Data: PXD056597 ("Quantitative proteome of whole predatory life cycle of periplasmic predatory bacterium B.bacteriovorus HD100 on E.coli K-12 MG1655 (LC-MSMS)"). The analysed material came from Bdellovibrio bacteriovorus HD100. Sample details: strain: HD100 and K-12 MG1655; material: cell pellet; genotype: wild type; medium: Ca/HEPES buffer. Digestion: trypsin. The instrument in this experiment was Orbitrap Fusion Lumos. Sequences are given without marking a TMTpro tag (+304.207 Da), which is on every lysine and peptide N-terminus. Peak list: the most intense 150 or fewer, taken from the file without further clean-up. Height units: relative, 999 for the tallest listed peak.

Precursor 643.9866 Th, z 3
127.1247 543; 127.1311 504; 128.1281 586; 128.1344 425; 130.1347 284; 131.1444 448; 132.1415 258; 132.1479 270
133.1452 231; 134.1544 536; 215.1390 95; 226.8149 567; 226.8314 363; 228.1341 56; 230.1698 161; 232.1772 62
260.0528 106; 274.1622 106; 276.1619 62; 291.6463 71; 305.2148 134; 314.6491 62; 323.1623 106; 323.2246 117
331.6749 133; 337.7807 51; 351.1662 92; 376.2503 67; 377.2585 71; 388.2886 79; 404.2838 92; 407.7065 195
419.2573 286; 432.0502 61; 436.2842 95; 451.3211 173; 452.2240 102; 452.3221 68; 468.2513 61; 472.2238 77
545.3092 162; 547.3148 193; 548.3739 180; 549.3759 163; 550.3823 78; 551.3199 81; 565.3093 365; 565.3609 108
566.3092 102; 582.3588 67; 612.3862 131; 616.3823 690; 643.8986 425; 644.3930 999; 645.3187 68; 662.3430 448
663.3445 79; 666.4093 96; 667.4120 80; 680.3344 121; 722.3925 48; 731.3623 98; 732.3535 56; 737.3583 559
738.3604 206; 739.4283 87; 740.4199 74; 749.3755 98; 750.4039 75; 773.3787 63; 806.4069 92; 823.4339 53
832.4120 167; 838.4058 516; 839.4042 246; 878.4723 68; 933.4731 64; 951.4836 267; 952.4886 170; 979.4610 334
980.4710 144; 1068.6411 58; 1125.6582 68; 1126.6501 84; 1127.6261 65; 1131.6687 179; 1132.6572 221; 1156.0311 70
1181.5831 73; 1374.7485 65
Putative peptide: NQDSTELTGDINYR
Match probability: 99%
Modified residues: only the fixed ones
Chemical formula: C74[13C]7H129N21[15N]2O31
Cleavages seen: 10 of 13
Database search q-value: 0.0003
From protein: Serine protein kinase (prkA, Q6MR70)
Residues: 260-273
Measured neutral mass: 1928.938 Da
Fragment assignments: 128.1281: reporter | 737.3583: y6 | 127.1247: reporter | 134.1544: reporter | 838.4058: y7 | 127.1311: reporter | 662.3430: b3 | 131.1444: reporter | 128.1344: reporter | 565.3093: y4 | 979.4610: b6 | 419.2573: b1 | 130.1347: reporter | 132.1479: reporter | 951.4836: y8 | 132.1415: reporter | 839.4042: y7 M+1 | 133.1452: reporter | 738.3604: y6 M+1 | 547.3148: b2 | 952.4886: y8 M+1 | 832.4120: b5-H2O | 980.4710: b6 M+1 | 305.2148: tag ion | 680.3344: y5 | 452.2240: y3 | 566.3092: y4 M+1 | 749.3755: b4 | 731.3623: b4-H2O | 663.3445: b3 M+1 | 1181.5831: y10 | 933.4731: y8-H2O | 732.3535: b4-NH3